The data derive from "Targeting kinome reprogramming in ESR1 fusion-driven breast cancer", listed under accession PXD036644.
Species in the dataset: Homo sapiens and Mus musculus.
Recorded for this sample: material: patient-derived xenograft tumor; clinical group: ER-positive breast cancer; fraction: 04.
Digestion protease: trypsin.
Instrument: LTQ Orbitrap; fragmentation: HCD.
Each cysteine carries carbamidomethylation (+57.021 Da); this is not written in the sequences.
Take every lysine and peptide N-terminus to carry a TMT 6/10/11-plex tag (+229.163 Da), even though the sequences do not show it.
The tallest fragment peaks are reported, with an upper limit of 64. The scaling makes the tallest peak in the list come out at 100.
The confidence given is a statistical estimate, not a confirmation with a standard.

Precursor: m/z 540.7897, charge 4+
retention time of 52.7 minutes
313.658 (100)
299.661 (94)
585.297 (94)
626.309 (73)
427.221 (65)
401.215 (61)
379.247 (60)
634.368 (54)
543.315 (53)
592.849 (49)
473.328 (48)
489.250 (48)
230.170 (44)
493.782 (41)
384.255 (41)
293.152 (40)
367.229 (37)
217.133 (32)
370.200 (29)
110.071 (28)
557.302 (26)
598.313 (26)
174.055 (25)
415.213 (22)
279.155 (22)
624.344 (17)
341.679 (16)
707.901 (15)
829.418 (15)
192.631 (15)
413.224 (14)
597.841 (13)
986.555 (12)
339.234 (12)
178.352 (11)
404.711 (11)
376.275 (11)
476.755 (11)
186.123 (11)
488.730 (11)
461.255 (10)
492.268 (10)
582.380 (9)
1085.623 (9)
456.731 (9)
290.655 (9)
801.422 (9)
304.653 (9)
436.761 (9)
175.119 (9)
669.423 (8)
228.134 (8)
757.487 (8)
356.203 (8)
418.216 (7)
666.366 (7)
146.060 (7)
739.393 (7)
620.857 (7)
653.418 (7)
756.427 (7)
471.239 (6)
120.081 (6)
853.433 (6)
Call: HW[+31.9898]PFM[+15.9949]VVNDAGRPK
Conf.: 90%
Formula: C92[13C]8H152N24[15N]2O25S
Monoisotopic mass: 2159.1352 Da
Precursor mass error: -2.5 ppm
Bonds covered: 11 of 13
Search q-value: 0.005
Fragment matches:
585.297  b(2)
379.247  y(5)++
634.368  y(10)-CH4SO++
543.315  y(8)++
592.849  y(9)++
473.328  y(2)
230.170  cleaved tag
493.782  y(7)++
293.152  b(2)++
367.229  b(1)
110.071  Imm-H
557.302  a(2)
415.213  b(4)++
341.679  b(3)++
829.418  b(4)
986.555  y(7)
339.234  a(1)
376.275  y(1)
488.730  b(5)++
1085.623  y(8)
801.422  a(4)
436.761  y(6)++
669.423  y(4)-NH3
757.487  y(5)
666.366  y(10)++
120.081  Imm-F